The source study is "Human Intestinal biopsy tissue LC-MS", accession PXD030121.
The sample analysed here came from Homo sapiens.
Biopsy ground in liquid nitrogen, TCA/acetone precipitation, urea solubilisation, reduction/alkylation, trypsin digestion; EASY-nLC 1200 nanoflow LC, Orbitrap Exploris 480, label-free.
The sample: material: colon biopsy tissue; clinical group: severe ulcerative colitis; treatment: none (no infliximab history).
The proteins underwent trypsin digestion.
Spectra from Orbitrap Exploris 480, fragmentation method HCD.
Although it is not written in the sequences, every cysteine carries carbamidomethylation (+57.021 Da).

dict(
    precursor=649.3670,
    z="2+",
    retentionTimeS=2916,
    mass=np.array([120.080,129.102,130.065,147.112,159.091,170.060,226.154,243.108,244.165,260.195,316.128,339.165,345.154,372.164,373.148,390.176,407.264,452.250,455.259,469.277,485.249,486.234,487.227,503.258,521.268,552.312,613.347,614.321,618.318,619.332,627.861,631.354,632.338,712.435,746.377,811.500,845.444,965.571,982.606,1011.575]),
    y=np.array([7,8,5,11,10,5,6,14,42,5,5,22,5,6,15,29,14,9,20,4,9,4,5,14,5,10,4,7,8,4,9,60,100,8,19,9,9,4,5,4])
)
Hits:
1. WEK[Carbamyl]VQQLVPK: 90%
Formula: C60H96N16O16
Intensity explained: 21%
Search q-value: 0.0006
Source protein: Alpha-actinin-4 (ACTN4, O43707)
Species: Homo sapiens
Neutral mass: 1296.719 Da
Identified fragments: {"y1": 147.112, "y2": 244.165, "y6": 712.435, "y7": 811.500, "y8": 982.606, "b2": 316.128, "b3": 487.227, "y1-H2O": 129.102, "y2-H2O": 226.154, "y8-NH3": 965.571, "immonium W": 159.091}